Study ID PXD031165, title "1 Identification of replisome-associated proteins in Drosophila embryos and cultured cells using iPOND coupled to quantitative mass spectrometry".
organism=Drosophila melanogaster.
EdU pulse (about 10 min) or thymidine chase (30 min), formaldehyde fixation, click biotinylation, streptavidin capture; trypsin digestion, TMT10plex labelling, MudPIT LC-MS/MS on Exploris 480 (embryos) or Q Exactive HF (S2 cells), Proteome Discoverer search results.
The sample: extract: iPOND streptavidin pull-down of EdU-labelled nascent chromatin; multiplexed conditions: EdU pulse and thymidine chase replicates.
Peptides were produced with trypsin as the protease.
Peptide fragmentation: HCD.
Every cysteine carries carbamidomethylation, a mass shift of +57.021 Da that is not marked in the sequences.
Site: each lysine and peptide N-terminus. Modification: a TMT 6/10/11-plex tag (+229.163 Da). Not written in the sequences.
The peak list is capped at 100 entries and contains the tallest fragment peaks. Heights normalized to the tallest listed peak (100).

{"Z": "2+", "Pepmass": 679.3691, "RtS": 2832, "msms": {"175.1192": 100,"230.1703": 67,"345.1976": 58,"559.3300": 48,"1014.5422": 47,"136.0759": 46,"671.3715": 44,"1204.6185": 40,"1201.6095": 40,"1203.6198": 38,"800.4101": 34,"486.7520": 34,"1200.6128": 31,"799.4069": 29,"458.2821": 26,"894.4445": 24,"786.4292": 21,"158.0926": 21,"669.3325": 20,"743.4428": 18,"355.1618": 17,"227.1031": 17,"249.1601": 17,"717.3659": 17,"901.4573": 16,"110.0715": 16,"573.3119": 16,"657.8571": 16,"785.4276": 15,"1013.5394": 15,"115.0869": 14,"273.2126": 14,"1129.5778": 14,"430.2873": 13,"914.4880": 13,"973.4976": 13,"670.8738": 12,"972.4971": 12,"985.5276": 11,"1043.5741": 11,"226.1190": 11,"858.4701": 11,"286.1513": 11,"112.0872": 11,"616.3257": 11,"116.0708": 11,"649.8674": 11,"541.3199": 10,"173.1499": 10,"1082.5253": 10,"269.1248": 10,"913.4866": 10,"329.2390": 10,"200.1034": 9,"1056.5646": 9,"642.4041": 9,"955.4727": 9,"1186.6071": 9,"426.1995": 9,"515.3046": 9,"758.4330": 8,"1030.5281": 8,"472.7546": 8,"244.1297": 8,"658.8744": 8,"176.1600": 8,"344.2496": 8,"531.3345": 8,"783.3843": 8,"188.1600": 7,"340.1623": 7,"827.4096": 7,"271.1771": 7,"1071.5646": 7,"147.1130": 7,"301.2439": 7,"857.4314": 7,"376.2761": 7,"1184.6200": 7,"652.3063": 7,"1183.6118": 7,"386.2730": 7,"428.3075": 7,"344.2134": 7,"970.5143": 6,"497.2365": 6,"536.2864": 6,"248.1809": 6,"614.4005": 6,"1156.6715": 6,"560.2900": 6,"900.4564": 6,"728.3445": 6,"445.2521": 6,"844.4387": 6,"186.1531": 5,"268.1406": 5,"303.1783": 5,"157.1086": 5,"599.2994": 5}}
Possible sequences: {"DLTPEQAAQR": "99%"}
Modifications: only the fixed ones; Error: +2.7 ppm; Explained intensity: 34%; Backbone bonds with an ion: 7 of 9; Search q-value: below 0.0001; Source protein: Probable galactose-1-phosphate uridylyltransferase (Galt, Q9VMA2); Protein positions: 328-337; Organism: Drosophila melanogaster; Neutral mass: 1356.724 Da; Stretches of unproven order: P4-E5
Assigned peaks:
112.0872: immonium R-NH3
157.1086: y1-H2O
158.0926: y1-NH3
175.1192: y1
230.1703: tag ion
286.1513: y2-NH3
303.1783: y2
345.1976: b1
355.1618: internal PEQ
426.1995: internal PEQA
430.2873: a2
445.2521: y4
458.2821: b2
497.2365: internal PEQAA
531.3345: a3
541.3199: b3-H2O
559.3300: b3
573.3119: y5
785.4276: b5
799.4069: y7
900.4564: y8
913.4866: b6
1013.5394: y9
1183.6118: b9
1184.6200: b9 13C